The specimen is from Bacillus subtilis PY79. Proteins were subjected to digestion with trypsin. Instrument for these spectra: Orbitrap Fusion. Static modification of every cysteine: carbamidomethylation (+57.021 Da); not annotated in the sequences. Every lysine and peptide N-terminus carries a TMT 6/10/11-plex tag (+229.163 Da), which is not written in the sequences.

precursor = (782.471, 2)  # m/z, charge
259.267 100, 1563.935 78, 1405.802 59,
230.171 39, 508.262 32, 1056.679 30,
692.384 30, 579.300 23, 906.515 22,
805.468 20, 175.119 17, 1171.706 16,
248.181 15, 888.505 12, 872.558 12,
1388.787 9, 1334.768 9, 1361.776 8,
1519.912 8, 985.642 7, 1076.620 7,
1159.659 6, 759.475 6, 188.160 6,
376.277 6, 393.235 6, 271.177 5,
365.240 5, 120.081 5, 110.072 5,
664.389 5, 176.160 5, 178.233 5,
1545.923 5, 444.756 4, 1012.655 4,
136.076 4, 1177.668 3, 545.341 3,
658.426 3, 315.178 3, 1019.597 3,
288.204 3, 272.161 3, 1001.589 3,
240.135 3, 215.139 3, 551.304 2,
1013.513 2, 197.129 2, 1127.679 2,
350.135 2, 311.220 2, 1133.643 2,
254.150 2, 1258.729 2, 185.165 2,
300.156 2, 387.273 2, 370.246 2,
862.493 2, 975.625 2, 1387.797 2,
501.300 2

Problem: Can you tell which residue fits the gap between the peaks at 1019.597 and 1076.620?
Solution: A residue mass of 57.021, that of glycine (G), matches the observed gap of 57.023.

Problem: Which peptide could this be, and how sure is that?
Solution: YDAIITLGTVIR - near certain, 99%

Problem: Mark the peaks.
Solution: immonium Y 136.076, y1 175.119, internal-IT-H2O 197.129, internal-IT 215.139, cleaved tag 230.171, internal-TLG-H2O 254.150, y2-NH3 271.177, internal-TLG 272.161, y2 288.204, internal-DAI 300.156, a1 365.240, y3-NH3 370.246, y3 387.273, b1 393.235, b2 508.262, y5 545.341, a3 551.304, b3 579.300, y6 658.426, a4 664.389, b4 692.384, y7 759.475, b5 805.468, y8 872.558, b6-H2O 888.505, b6 906.515, y9 985.642, b7-H2O 1001.589, b7 1019.597, y10 1056.679, b8 1076.620, b9-H2O 1159.659, y11 1171.706, b9 1177.668, b10-H2O 1258.729, parent 1563.935

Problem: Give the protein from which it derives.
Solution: 6,7-dimethyl-8-ribityllumazine synthase (ribH, P11998), residues 72 to 83.

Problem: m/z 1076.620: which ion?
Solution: m/z 1076.620 is b8: the first 8 residues (YDAIITLG), charge 1+.